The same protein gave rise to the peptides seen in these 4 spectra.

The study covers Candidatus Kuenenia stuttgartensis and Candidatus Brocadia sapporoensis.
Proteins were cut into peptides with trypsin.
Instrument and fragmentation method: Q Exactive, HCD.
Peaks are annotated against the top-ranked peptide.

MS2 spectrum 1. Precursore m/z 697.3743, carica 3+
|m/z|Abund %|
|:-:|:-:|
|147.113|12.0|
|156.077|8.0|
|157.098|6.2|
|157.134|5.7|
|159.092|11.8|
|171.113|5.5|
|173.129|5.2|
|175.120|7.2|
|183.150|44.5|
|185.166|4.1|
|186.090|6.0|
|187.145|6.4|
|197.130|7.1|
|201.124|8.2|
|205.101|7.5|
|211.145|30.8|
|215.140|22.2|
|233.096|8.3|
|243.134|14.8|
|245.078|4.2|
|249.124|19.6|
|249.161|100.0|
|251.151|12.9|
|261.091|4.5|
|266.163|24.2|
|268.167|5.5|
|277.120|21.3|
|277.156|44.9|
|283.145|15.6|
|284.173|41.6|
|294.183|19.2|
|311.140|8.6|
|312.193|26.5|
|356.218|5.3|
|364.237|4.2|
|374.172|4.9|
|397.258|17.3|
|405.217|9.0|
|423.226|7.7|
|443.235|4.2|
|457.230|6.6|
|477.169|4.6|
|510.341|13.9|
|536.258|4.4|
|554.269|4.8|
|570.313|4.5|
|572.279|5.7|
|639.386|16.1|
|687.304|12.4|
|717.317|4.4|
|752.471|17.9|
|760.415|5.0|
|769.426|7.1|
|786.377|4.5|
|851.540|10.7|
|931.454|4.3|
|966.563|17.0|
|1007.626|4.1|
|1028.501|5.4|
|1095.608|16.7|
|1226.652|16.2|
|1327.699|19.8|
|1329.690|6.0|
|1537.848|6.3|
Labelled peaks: a2 249.161, b2 277.156, PL-CO internal 183.150, y2 284.173, PL internal 211.145, PLT internal 312.193, y2-H2O 266.163, LT internal 215.140, FE internal 277.120, y11 1327.699, FE-CO internal 249.124, PLT-H2O internal 294.183, y6 752.471, y3 397.258, y8 966.563, y9 1095.608, y10 1226.652, y5 639.386, YF-CO internal 283.145, LE internal 243.134, y4 510.341, IH internal 251.151, PLTMED internal 687.304, y1 147.113, y7 851.540, YF internal 311.140, TM internal 233.096, TM-CO internal 205.101, LT-H2O internal 197.130, y13^2 769.426, EDVL internal 457.230, LT-CO internal 187.145, y13 1537.848, PLTME internal 572.279, LEI internal 356.218, y13-H2O^2 760.415, FEP internal 374.172, TMED internal 477.169, ME internal 261.091, IIH internal 364.237, ED internal 245.078, PLTM internal 443.235
Hits:
#1 LYFEPLTMEDVLEIIHK	0.99

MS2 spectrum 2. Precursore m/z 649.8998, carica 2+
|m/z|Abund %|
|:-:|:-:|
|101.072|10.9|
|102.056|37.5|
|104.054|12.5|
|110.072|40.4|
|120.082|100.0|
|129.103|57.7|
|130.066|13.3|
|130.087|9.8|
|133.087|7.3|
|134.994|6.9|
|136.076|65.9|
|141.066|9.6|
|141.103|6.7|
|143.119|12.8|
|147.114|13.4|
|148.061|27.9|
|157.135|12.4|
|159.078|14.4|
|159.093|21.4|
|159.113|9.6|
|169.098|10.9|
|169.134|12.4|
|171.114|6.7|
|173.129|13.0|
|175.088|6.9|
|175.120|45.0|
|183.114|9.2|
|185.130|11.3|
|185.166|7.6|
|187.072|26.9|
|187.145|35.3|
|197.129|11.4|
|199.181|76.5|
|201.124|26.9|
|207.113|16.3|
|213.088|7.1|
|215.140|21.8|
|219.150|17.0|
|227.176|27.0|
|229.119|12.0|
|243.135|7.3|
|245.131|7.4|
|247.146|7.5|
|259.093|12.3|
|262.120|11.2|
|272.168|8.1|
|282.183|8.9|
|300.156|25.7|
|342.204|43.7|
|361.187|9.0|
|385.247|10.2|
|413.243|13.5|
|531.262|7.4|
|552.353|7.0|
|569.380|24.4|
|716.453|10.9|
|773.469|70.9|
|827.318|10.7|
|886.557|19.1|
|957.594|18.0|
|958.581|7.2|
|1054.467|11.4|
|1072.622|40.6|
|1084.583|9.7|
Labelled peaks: immonium F 120.082, a2 199.181, y7 773.469, y1 175.120, b3 342.204, y10 1072.622, b2 227.176, IDA internal 300.156, y5 569.380, y8 886.557, y9 957.594, b4 413.243, y6 716.453, a4 385.247, PAI internal 282.183, y5-NH3 552.353
Hits:
#1 IIDAIGFPAIIR	0.99

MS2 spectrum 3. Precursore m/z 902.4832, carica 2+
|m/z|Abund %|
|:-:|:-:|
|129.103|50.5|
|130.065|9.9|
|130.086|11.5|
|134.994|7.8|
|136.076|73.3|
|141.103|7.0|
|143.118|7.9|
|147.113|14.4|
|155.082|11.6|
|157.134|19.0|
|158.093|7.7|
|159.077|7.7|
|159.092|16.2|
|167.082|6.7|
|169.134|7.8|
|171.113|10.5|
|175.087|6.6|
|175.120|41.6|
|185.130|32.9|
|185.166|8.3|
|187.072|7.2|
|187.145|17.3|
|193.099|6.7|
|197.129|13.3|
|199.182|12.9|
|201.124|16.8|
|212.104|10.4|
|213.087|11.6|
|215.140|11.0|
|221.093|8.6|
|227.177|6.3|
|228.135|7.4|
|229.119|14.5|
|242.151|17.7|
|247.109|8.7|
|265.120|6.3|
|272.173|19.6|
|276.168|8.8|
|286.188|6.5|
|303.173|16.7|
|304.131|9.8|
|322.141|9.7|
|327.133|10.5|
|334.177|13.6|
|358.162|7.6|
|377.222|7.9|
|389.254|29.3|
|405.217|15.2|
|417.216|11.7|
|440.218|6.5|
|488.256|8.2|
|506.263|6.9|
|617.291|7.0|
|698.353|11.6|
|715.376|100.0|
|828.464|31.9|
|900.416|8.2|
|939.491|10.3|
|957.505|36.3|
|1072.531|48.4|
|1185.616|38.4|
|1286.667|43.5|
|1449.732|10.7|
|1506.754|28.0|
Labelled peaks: y6 715.376, immonium Y 136.076, y9 1072.531, y11 1286.667, y1 175.120, y10 1185.616, y8 957.505, b2 185.130, y7 828.464, y3 389.254, y13 1506.754, a2 157.134, AIG internal 242.151, TL-CO internal 187.145, LD-CO internal 201.124, AIGY internal 405.217, LD internal 229.119, IGY internal 334.177, TL-H2O internal 197.129, y6-NH3 698.353, TL internal 215.140, y12 1449.732, PND internal 327.133, IG internal 171.113, PN internal 212.104, y8-H2O 939.491, GYT-H2O internal 304.131, GYT internal 322.141, y2 276.168, YT-H2O internal 247.109, GY internal 221.093, IG-CO internal 143.118, y1-NH3 158.093, LDE internal 358.162, GY-CO internal 193.099, IPND internal 440.218, YT internal 265.120
Hits:
#1 LAIGYTLDEIPNDITR	0.99

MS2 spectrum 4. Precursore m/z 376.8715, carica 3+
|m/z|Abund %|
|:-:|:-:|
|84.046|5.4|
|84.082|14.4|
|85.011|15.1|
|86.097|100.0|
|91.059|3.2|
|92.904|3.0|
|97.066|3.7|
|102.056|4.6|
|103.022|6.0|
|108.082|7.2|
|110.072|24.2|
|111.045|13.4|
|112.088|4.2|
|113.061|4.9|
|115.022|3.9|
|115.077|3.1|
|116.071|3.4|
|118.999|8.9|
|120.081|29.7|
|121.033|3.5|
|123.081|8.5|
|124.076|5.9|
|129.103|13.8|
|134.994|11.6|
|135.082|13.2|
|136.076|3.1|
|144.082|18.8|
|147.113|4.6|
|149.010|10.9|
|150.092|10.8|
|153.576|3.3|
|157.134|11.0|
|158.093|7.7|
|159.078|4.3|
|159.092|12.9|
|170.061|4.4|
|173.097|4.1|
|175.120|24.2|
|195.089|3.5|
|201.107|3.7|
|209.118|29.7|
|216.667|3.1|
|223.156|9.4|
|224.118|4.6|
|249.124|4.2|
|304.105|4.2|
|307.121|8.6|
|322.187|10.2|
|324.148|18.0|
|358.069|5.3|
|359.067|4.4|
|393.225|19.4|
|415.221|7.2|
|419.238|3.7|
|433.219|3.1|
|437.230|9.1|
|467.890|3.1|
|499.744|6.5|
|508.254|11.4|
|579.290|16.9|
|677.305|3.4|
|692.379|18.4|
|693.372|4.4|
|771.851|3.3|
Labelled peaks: immonium L/I 86.097, immonium F 120.081, y1 175.120, immonium H 110.072, y3 393.225, y6 692.379, WH internal 324.148, y5 579.290, immonium W 159.092, y4 508.254, y2 322.187, b3 437.230, y1-NH3 158.093, y7^2 415.221, y8-NH3^2 499.744, immonium R-NH3 112.088
Hits:
#1 LWHIADAFR	0.99

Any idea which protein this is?
Carbamoyl phosphate synthase large chain (carB, Q1Q2K7, Kuenenia stuttgartiensis).

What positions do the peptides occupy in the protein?
IIDAIGFPAIIR (158-169), LAIGYTLDEIPNDITR (326-341), LWHIADAFR (440-448), LYFEPLTMEDVLEIIHK (634-650).

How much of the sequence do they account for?
A total of 54 of 1091 residues (5%).